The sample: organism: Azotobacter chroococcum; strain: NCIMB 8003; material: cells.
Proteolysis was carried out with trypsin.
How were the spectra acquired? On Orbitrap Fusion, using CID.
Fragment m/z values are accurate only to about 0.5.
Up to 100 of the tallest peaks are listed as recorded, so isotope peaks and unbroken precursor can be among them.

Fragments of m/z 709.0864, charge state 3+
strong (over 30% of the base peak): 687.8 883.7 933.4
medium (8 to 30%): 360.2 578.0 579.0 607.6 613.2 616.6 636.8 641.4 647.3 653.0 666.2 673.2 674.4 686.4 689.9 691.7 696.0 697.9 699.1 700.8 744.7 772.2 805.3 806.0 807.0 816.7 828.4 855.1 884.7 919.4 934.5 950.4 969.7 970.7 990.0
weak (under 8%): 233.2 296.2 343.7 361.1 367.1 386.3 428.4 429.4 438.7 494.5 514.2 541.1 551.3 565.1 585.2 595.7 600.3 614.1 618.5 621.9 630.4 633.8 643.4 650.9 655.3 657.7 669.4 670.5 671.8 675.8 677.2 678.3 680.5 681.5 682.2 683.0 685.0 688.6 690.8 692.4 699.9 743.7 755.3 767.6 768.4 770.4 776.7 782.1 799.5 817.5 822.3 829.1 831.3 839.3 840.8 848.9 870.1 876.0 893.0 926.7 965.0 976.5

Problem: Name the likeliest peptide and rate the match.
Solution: M[Oxidation]LVGVNVLADAVKATLGPKGR, fairly confident

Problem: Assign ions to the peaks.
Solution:
883.7 y(18)^2 or b(18)^2
933.4 y(19)^2
613.2 b(6)-NH3
805.3 y(16)^2
360.2 y(3) or b(3)
855.1 y(17)^2
990.0 y(20)^2
799.5 y(8)
630.4 b(6)
614.1 b(6)-NH3 iso1

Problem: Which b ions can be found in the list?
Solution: b6.